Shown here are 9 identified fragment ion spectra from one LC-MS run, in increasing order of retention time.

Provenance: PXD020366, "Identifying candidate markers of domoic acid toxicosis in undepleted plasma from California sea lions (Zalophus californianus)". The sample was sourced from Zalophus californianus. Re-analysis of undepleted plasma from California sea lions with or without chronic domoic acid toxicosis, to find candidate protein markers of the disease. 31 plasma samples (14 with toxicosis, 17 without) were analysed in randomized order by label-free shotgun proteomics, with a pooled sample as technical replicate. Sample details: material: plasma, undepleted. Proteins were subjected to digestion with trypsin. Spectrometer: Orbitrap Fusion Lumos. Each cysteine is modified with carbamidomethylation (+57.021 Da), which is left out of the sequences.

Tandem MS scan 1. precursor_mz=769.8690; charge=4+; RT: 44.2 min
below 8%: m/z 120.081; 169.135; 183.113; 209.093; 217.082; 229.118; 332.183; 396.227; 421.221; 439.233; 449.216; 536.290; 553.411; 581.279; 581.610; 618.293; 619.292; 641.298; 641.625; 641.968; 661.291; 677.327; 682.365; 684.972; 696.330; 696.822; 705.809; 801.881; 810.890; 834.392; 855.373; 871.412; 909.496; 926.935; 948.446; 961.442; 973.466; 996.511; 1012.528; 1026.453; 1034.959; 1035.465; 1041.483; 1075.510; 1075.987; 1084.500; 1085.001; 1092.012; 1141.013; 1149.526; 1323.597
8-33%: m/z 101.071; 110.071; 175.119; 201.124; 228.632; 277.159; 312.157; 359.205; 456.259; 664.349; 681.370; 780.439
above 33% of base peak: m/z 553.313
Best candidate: DLPVDHPDALQHGSHFEGQSEVQPPPSR
Assignment confidence: 90%
Measured neutral mass: 3075.447 Da
Matched peaks: 101.07 [immonium Q] | 110.07 [immonium H] | 120.08 [immonium F] | 175.12 [y1] | 201.12 [a2] | 217.08 [SE internal] | 228.63 [y4(2+)] | 229.12 [b2] | 277.16 [y5(2+)] | 312.16 [PVD internal] | 332.18 [y6-H2O(2+)] | 359.21 [y3] | 439.23 [y4-NH3] | 449.22 [PVDH internal] | 456.26 [y4] | 536.29 [y5-NH3] | 553.31 [y5] | 664.35 [y6-NH3] | 677.33 [b6] | 681.37 [y6] | 780.44 [y7] | 801.88 [b15-NH3(2+)] | 948.45 [b17(2+)] | 996.51 [y9] | 1075.99 [b20-NH3(2+)] | 1084.50 [b20(2+)] | 1085.00 [b20(2+) 13C]

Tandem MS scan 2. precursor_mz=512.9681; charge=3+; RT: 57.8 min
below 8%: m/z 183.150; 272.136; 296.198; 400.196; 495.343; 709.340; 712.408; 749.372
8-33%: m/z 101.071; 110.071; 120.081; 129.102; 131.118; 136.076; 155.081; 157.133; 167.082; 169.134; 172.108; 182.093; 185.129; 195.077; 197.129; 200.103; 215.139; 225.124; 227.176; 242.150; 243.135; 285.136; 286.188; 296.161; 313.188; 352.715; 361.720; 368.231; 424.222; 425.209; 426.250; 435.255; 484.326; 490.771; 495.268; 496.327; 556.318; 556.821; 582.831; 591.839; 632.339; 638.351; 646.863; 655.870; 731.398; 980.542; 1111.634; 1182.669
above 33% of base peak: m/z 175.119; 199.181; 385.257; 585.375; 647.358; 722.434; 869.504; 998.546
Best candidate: ILQALEFHTVPLR
Assignment confidence: 99%
Measured neutral mass: 1535.882 Da
Matched peaks: 101.07 [immonium Q] | 110.07 [immonium H] | 120.08 [immonium F] | 157.13 [AL-CO internal] | 169.13 [VP-CO internal] | 172.11 [QA-CO internal] | 175.12 [y1] | 185.13 [AL internal] | 197.13 [VP internal] | 199.18 [a2] | 200.10 [QA internal] | 215.14 [LE-CO internal] | 225.12 [LE-H2O internal] | 227.18 [b2] | 242.15 [LQ internal] | 243.14 [LE internal] | 285.14 [FH internal] | 313.19 [LQA internal] | 352.72 [y6-H2O(2+)] | 361.72 [y6(2+)] | 368.23 [y3-NH3] | 385.26 [y3] | 426.25 [y7-H2O(2+)] | 435.26 [y7(2+)] | 484.33 [y4] | 490.77 [y8-H2O(2+)] | 556.32 [y9(2+)] | 556.82 [y9(2+) 13C] | 582.83 [y10-H2O(2+)] | 585.38 [y5] | 591.84 [y10(2+)] | 646.86 [y11-H2O(2+)] | 647.36 [y11-NH3(2+)] | 655.87 [y11(2+)] | 712.41 [y12(2+)] | 722.43 [y6] | 869.50 [y7] | 980.54 [y8-H2O] | 998.55 [y8] | 1111.63 [y9] | 1182.67 [y10]

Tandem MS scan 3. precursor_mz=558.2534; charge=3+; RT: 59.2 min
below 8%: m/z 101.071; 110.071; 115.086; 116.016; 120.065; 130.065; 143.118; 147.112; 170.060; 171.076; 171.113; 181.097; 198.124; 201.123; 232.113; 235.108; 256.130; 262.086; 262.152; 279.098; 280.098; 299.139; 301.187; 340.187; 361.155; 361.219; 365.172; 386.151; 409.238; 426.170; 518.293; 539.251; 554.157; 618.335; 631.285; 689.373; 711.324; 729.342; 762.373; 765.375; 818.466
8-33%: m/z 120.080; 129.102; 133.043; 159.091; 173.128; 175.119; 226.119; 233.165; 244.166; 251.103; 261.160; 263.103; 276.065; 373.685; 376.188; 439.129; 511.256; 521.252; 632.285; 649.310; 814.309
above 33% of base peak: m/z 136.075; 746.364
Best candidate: LFDYCDIPQCVSR
Assignment confidence: 99%
Measured neutral mass: 1671.738 Da
Matched peaks: 101.07 [immonium Q] | 120.08 [immonium F] | 133.04 [immonium C(cam)] | 136.08 [immonium Y] | 175.12 [y1] | 198.12 [PQ-CO internal] | 226.12 [PQ internal] | 233.17 [a2] | 235.11 [FD-CO internal] | 251.10 [DY-CO internal] | 261.16 [b2] | 262.15 [y2] | 263.10 [FD internal] | 276.07 [CD internal] | 279.10 [DY internal] | 361.22 [y3] | 365.17 [y6-NH3(2+)] | 373.69 [y6(2+)] | 376.19 [b3] | 386.15 [PQC internal] | 426.17 [FDY internal] | 439.13 [DYC internal] | 511.26 [a4] | 521.25 [y4] | 539.25 [b4] | 554.16 [DYCD internal] | 632.29 [y5-NH3] | 649.31 [y5] | 729.34 [y6-NH3] | 746.36 [y6] | 814.31 [b6]

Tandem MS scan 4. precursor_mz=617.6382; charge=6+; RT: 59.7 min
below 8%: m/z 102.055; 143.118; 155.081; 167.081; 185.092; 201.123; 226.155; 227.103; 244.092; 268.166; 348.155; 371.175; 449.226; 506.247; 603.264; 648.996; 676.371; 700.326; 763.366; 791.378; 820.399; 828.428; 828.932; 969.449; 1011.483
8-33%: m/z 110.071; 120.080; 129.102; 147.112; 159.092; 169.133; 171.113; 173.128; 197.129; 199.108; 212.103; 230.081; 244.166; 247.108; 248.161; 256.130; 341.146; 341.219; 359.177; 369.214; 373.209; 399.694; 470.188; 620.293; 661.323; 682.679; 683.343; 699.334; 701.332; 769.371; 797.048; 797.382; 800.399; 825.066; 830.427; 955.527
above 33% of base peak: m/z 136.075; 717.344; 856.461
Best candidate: TPGIWLLHCHVTDHIHAGMETTYTVLPNEETK
Assignment confidence: 90%
Measured neutral mass: 3699.786 Da
Matched peaks: 102.06 [immonium E] | 110.07 [immonium H] | 129.10 [y1-H2O] | 136.08 [immonium Y] | 147.11 [y1] | 155.08 [PG internal] | 159.09 [immonium W] | 171.11 [a2] | 173.13 [VT-CO internal] | 199.11 [b2] | 201.12 [VT internal] | 212.10 [PN internal] | 244.09 [NE internal] | 248.16 [y2] | 256.13 [b3] | 268.17 [PGI internal] | 341.15 [PNE internal] | 341.22 [a4] | 359.18 [y6(2+)] | 369.21 [b4] | 470.19 [PNEE internal] | 506.25 [y4] | 603.26 [y5-NH3] | 620.29 [y5] | 682.68 [b18(3+)] | 699.33 [y6-H2O] | 717.34 [y6] | 769.37 [b20(3+)] | 830.43 [y7]

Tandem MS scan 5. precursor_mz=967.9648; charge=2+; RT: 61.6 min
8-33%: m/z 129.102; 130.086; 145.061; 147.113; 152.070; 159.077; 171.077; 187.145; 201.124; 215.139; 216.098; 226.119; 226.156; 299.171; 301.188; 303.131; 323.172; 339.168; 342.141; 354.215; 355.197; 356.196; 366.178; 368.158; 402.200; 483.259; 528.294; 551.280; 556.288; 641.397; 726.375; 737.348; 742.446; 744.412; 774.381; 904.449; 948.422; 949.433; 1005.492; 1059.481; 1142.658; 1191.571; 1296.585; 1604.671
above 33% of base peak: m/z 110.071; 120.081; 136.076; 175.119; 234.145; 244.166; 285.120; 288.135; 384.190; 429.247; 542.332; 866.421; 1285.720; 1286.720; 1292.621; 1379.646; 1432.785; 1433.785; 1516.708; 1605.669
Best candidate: GTFIHSTWTCPMEVLR
Assignment confidence: 99%
Measured neutral mass: 1933.915 Da
Matched peaks: 110.07 [immonium H] | 120.08 [immonium F] | 159.08 [b2] | 175.12 [y1] | 288.14 [b3-H2O] | 528.29 [a5] | 556.29 [b5] | 744.41 [y6] | 904.45 [y7] | 1005.49 [y8] | 1191.57 [y9] | 1292.62 [y10] | 1379.65 [y11] | 1516.71 [y12]

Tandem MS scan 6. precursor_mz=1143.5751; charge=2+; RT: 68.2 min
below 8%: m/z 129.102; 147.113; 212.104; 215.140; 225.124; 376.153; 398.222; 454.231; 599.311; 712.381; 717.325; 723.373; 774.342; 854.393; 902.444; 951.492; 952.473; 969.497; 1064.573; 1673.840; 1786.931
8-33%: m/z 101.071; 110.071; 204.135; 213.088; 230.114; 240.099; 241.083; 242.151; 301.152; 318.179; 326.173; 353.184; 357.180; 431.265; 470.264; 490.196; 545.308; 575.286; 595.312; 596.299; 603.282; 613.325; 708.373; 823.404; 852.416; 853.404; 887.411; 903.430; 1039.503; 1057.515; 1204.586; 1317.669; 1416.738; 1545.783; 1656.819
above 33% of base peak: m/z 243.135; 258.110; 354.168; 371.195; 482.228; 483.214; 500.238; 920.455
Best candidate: QELEIQEVLFHPDYNINGK
Assignment confidence: 99%
Measured neutral mass: 2285.136 Da
Matched peaks: 101.07 [a1] | 110.07 [immonium H] | 129.10 [y1-H2O] | 147.11 [y1] | 204.14 [y2] | 213.09 [PD internal] | 215.14 [EL-CO internal] | 225.12 [EL-H2O internal] | 230.11 [a2] | 240.10 [b2-H2O] | 241.08 [b2-NH3] | 242.15 [IQ internal] | 243.14 [EL internal] | 258.11 [b2] | 301.15 [y3-NH3] | 318.18 [y3] | 353.18 [b3-H2O] | 354.17 [b3-NH3] | 357.18 [QEV internal] | 371.20 [b3] | 376.15 [PDY internal] | 398.22 [LFH internal] | 431.27 [y4] | 470.26 [IQEV internal] | 482.23 [b4-H2O] | 483.21 [b4-NH3] | 490.20 [PDYN internal] | 500.24 [b4] | 545.31 [y5] | 595.31 [b5-H2O] | 596.30 [b5-NH3] | 603.28 [PDYNI internal] | 613.33 [b5] | 708.37 [y6] | 717.33 [PDYNIN internal] | 723.37 [b6-H2O] | 823.40 [y7] | 852.42 [b7-H2O] | 853.40 [b7-NH3] | 902.44 [y8-H2O] | 903.43 [y8-NH3] | 920.46 [y8] | 951.49 [b8-H2O] | 952.47 [b8-NH3] | 969.50 [b8] | 1039.50 [y9-H2O] | 1057.52 [y9] | 1064.57 [b9-H2O] | 1204.59 [y10] | 1317.67 [y11] | 1416.74 [y12] | 1545.78 [y13] | 1656.82 [y14-NH3] | 1673.84 [y14] | 1786.93 [y15]

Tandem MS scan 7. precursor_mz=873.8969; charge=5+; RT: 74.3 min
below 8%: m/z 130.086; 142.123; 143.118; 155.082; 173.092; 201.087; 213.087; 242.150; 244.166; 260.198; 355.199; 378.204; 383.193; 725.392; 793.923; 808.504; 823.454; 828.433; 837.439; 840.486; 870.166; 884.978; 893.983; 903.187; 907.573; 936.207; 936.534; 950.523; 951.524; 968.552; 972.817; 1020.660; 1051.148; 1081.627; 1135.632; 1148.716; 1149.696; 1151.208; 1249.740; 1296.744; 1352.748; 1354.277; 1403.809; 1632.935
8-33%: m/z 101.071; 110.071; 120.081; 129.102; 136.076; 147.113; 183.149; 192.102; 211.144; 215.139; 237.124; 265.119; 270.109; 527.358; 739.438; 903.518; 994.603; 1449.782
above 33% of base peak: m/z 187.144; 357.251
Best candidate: TIYTPGSTVLYRIFTVDHSLLPVGRSVIVVIQTPDGIPIK
Assignment confidence: 90%
Measured neutral mass: 4364.448 Da
Matched peaks: 101.07 [immonium Q] | 110.07 [immonium H] | 120.08 [immonium F] | 129.10 [y1-H2O] | 130.09 [y1-NH3] | 136.08 [immonium Y] | 147.11 [y1] | 155.08 [PG internal] | 183.15 [LP-CO internal] | 187.14 [a2] | 211.14 [LP internal] | 213.09 [PD internal] | 215.14 [b2] | 237.12 [YT-CO internal] | 242.15 [IQ internal] | 260.20 [y2] | 265.12 [YT internal] | 270.11 [PDG internal] | 357.25 [y3] | 378.20 [b3] | 383.19 [PDGI internal] | 527.36 [y5] | 739.44 [y7] | 823.45 [y8-NH3] | 840.49 [y8] | 951.52 [y9-NH3] | 968.55 [y9] | 994.60 [y19(2+)] | 1051.15 [y20(2+)] | 1081.63 [y10] | 1151.21 [y22(2+)]

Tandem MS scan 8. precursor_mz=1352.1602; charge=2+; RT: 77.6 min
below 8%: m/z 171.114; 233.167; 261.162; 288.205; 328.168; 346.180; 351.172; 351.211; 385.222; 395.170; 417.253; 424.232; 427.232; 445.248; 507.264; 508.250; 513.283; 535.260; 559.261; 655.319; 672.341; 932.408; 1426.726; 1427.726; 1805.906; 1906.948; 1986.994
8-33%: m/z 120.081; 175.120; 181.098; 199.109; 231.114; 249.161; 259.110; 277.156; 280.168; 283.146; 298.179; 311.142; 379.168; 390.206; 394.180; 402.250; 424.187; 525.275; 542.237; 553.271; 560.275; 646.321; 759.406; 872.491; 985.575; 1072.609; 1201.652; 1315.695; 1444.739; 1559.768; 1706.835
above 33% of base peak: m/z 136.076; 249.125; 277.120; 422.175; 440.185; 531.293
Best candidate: EFYLFPTVFDENESLLLDENIR
Assignment confidence: 99%
Measured neutral mass: 2702.306 Da
Matched peaks: 120.08 [immonium F] | 136.08 [immonium Y] | 171.11 [PT-CO internal] | 175.12 [y1] | 181.10 [PT-H2O internal] | 199.11 [PT internal] | 233.17 [LF-CO internal] | 249.13 [a2] | 249.16 [YL-CO internal] | 259.11 [b2-H2O] | 261.16 [LF internal] | 277.12 [b2] | 277.16 [YL internal] | 280.17 [PTV-H2O internal] | 283.15 [FY-CO internal] | 288.21 [y2] | 298.18 [PTV internal] | 311.14 [FY internal] | 328.17 [FPT-H2O internal] | 346.18 [FPT internal] | 385.22 [y3-NH3] | 402.25 [y3] | 422.18 [b3-H2O] | 440.19 [b3] | 445.25 [FPTV internal] | 513.28 [y4-H2O] | 525.28 [a4] | 531.29 [y4] | 535.26 [b4-H2O] | 553.27 [b4] | 560.28 [PTVFD internal] | 646.32 [y5] | 759.41 [y6] | 872.49 [y7] | 985.58 [y8] | 1072.61 [y9] | 1201.65 [y10] | 1315.70 [y11] | 1426.73 [y12-H2O] | 1427.73 [y12-NH3] | 1444.74 [y12] | 1559.77 [y13] | 1706.84 [y14] | 1805.91 [y15] | 1906.95 [y16] | 1986.99 [y17-NH3]

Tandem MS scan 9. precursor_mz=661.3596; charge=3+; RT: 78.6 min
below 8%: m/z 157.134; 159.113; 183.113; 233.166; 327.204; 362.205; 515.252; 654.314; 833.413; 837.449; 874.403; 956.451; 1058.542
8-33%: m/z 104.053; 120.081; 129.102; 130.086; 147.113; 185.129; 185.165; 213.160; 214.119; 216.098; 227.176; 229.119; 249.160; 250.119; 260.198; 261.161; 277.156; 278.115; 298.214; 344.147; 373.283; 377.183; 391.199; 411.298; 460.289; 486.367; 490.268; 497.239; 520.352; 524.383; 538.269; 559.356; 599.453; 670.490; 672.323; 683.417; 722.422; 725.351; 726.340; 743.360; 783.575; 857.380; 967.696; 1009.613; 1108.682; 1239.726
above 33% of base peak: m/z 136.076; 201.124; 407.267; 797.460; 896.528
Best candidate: DLDLNTAMVLVNYIFLK
Assignment confidence: 99%
Measured neutral mass: 1981.057 Da
Matched peaks: 104.05 [immonium M] | 120.08 [immonium F] | 129.10 [y1-H2O] | 130.09 [y1-NH3] | 136.08 [immonium Y] | 147.11 [y1] | 185.17 [VL-CO internal] | 201.12 [a2] | 213.16 [VL internal] | 214.12 [VN internal] | 216.10 [NT internal] | 229.12 [b2] | 233.17 [IF-CO internal] | 250.12 [NY-CO internal] | 260.20 [y2] | 261.16 [IF internal] | 278.12 [NY internal] | 327.20 [LVN internal] | 344.15 [b3] | 377.18 [VNY internal] | 391.20 [NYI internal] | 407.27 [y3] | 490.27 [LVNY internal] | 520.35 [y4] | 538.27 [NYIF internal] | 654.31 [b6-H2O] | 672.32 [b6] | 683.42 [y5] | 725.35 [b7-H2O] | 726.34 [b7-NH3] | 743.36 [b7] | 797.46 [y6] | 857.38 [b8-NH3] | 874.40 [b8] | 896.53 [y7] | 956.45 [b9-NH3] | 1009.61 [y8] | 1108.68 [y9] | 1239.73 [y10]
Probably mixed in: LYSVEATSYALLALLLLK, charge 3, m/z 661.06; its peaks: 277.16 [b2] | 373.28 [y3] | 486.37 [y4] | 599.45 [y5] | 670.49 [y6] | 783.58 [y7] | 967.70 [y9]